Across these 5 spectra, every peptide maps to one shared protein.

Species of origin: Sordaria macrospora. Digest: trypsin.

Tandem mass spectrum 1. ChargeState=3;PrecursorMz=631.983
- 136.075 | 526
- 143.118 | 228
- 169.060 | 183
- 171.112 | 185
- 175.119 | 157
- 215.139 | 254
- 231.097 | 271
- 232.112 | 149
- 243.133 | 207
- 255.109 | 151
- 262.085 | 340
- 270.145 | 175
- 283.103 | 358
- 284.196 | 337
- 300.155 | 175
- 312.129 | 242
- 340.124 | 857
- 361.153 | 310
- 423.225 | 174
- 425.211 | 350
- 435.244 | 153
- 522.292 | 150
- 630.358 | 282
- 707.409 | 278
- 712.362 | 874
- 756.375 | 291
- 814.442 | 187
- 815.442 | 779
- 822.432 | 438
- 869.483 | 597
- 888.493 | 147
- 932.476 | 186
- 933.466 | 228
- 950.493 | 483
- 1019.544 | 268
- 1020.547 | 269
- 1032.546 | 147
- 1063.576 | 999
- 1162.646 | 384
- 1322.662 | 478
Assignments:
y3 423.225
y4 522.292
y6 707.409
y7 822.432
y8 950.493
y9 1063.576
y10 1162.646
y11 1322.662
y12²⁺ 712.362
y8-H2O 932.476
y8-NH3 933.466
b2-H2O 169.060
b4-H2O 283.103
b5-H2O 340.124
internal GI-CO 143.118
internal GI 171.112
internal IT 215.139
internal TC(+57.02) 262.085
internal TC(+57.02)V 361.153
Likeliest peptide: EGGGGITC(+57.02)VLQDGKVFEK 0.99

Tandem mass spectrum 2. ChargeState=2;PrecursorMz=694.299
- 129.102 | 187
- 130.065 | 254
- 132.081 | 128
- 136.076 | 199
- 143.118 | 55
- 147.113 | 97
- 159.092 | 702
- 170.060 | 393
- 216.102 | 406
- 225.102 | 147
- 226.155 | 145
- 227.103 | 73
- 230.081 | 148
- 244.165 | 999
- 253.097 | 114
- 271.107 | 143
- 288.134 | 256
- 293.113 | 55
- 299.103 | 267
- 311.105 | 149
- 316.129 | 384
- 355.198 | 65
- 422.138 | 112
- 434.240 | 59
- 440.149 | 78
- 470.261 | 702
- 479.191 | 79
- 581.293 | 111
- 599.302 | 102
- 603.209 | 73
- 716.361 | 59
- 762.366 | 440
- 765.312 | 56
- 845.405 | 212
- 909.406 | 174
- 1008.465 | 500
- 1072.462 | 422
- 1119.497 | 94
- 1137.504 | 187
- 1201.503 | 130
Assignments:
y1 147.113
y2 244.165
y4 470.261
y5 599.302
y6 762.366
y7 909.406
y8 1072.462
y9 1201.503
b2 316.129
b3 479.191
y1-H2O 129.102
y2-H2O 226.155
y3-H2O 355.198
y5-H2O 581.293
y7-CH4SO 845.405
y8-CH4SO 1008.465
y9-CH4SO 1137.504
a2 288.134
internal EP 227.103
internal EY 293.113
internal YM(+15.99) 311.105
internal EYM(+15.99)-H2O 422.138
internal EYM(+15.99) 440.149
internal EYM(+15.99)Y 603.209
immonium Y 136.076
immonium W 159.092
Likeliest peptide: WEYM(+15.99)YEPEPK 0.99

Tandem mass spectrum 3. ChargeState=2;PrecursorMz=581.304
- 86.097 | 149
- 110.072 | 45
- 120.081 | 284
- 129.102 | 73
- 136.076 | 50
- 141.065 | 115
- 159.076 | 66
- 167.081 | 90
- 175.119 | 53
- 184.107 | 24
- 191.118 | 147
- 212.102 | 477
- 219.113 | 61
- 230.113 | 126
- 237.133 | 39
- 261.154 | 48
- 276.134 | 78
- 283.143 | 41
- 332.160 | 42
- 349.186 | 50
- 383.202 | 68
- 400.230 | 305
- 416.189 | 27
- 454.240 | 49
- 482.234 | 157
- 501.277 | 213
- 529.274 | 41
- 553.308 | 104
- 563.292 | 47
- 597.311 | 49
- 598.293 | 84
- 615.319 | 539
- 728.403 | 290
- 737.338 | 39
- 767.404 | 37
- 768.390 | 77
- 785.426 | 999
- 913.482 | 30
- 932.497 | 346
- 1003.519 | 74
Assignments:
y1 175.119
y4 400.230
y5 501.277
y6 615.319
y7 728.403
y8 785.426
y9 932.497
b2 159.076
b3 230.113
y4-NH3 383.202
y6-H2O 597.311
y6-NH3 598.293
b2-H2O 141.065
b3-H2O 212.102
b5-H2O 416.189
b6-H2O 529.274
internal AF-CO 191.118
internal AF 219.113
internal AFG 276.134
immonium L/I 86.097
immonium F 120.081
Likeliest peptide: GTAFGLNTPGAR 0.99

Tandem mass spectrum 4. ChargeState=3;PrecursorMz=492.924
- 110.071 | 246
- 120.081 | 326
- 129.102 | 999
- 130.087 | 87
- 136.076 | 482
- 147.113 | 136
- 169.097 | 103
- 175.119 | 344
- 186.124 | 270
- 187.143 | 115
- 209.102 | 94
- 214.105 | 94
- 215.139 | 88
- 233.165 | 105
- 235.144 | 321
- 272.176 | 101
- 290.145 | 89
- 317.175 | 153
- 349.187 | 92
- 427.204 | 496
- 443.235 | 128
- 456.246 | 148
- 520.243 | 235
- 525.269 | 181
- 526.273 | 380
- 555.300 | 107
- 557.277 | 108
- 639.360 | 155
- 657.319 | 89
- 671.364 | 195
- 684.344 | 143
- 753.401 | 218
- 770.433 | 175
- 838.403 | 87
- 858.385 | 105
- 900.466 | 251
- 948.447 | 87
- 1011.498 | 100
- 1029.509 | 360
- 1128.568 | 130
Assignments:
y1 175.119
y2 290.145
y3 427.204
y3²⁺ 214.105
y4 526.273
y5 639.360
y6 753.401
y7 900.466
y8 1029.509
y9 1128.568
b2 186.124
b3 349.187
b7 838.403
y8-H2O 1011.498
b2-NH3 169.097
immonium H 110.071
immonium F 120.081
immonium Y 136.076
Likeliest peptide: GKYVEFNLVHDR 0.99

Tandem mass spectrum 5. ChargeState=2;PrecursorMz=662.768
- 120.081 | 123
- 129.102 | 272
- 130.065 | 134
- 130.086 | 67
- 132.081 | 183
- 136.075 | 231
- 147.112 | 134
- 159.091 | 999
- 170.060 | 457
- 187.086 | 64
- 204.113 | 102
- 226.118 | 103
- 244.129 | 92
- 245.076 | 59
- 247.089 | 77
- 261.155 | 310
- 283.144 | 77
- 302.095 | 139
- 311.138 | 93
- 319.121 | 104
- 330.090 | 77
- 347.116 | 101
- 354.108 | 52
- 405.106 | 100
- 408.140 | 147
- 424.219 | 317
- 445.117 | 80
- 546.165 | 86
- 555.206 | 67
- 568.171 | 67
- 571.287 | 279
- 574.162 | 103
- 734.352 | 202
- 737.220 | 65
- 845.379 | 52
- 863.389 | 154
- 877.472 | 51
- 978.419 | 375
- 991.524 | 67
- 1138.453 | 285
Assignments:
y1 147.112
y2 261.155
y3 424.219
y4 571.287
y5 734.352
y6 863.389
y7 978.419
y8 1138.453
b2 347.116
y1-H2O 129.102
y1-NH3 130.086
y2-NH3 244.129
y6-H2O 845.379
a2 319.121
internal DE 245.076
internal YF-CO 283.144
internal YF 311.138
internal C(+57.02)DE 405.106
internal DEY 408.140
internal DEYF 555.206
internal C(+57.02)DEY 568.171
immonium F 120.081
immonium Y 136.075
immonium W 159.091
Likeliest peptide: WC(+57.02)DEYFYNK 0.99

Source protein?
coproporphyrinogen oxidase (SMACR_02306, A0A8S8ZYG4).

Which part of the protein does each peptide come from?
EGGGGITCVLQDGKVFEK (135-152), WCDEYFYNK (272-280), GKYVEFNLVHDR (346-357), GTAFGLNTPGAR (358-369), WEYMYEPEPK (383-392).

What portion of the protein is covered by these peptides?
Coverage: 61 of 409 residues, 15%.